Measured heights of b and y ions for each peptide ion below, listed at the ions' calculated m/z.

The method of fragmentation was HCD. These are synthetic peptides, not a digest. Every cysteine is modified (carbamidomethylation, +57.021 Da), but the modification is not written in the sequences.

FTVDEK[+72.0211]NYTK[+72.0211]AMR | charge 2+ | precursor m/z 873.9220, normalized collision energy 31
• 175.119; 100 (y1)
• 249.123; 53 (b2)
• 306.159; 23 (y2)
• 377.197; 46 (y3)
• 421.215; 3 (y6^2)
• 463.219; 25 (b4)
• 478.237; 6 (y7^2)
• 577.313; 34 (y4)
• 678.360; 56 (y5)
• 792.377; 10 (b6)
• 841.424; 47 (y6)
• 955.467; 43 (y7)
• 1069.484; 1 (b8)
• 1155.583; 24 (y8)
• 1284.625; 11 (y9)
• 1399.652; 19 (y10)
• 1498.721; 6 (y11)

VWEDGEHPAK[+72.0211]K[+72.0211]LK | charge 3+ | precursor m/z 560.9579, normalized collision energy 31
• 147.113; 66 (y1)
• 260.197; 26 (y2)
• 286.155; 43 (b2)
• 414.763; 12 (y6^2)
• 415.198; 1 (b3)
• 427.177; 2 (b7^2)
• 460.313; 13 (y3)
• 483.293; 34 (y7^2)
• 530.225; 1 (b4)
• 547.814; 3 (y8^2)
• 576.325; 33 (y9^2)
• 633.838; 46 (y10^2)
• 660.429; 4 (y4)
• 698.359; 100 (y11^2)
• 731.466; 3 (y5)
• 791.399; 64 (y12^2)
• 828.519; 76 (y6)
• 965.578; 6 (y7)
• 1151.642; 4 (y9)
• 1266.669; 1 (y10)

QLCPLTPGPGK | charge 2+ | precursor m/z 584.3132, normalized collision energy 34
• 147.113; 98 (y1)
• 228.134; 23 (y5^2)
• 242.150; 36 (b2)
• 301.187; 29 (y3)
• 358.208; 19 (y4)
• 402.181; 16 (b3)
• 455.261; 100 (y5)
• 556.309; 29 (y6)
• 766.446; 33 (y8)

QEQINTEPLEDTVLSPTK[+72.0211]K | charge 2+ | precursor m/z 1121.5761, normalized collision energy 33
• 147.113; 14 (y1)
• 258.108; 48 (b2)
• 347.229; 47 (y2)
• 386.167; 61 (b3)
• 448.277; 10 (y3)
• 545.329; 100 (y4)
• 632.361; 65 (y5)
• 745.445; 39 (y6)
• 945.562; 20 (y8)
• 1060.589; 18 (y9)
• 1399.768; 61 (y12)
• 1743.901; 10 (y15)

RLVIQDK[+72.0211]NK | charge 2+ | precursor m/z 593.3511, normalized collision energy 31
• 147.113; 79 (y1)
• 261.156; 31 (y2)
• 305.705; 2 (b5^2)
• 369.261; 19 (b3)
• 409.224; 2 (y6^2)
• 461.272; 67 (y3)
• 463.277; 3 (b7^2)
• 482.345; 27 (b4)
• 515.301; 2 (y8^2)
• 520.298; 2 (b8^2)
• 610.404; 29 (b5)
• 725.430; 100 (b6)
• 817.441; 9 (y6)
• 916.510; 5 (y7)
• 925.547; 42 (b7)
• 1029.594; 5 (y8)
• 1039.589; 33 (b8)

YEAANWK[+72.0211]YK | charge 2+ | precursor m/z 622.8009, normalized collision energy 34
• 147.113; 14 (y1)
• 293.113; 81 (b2)
• 310.176; 19 (y2)
• 364.150; 20 (b3)
• 435.187; 3 (b4)
• 510.292; 42 (y3)
• 696.372; 27 (y4)
• 810.414; 32 (y5)
• 881.452; 39 (y6)
• 952.489; 100 (y7)
• 1081.531; 27 (y8)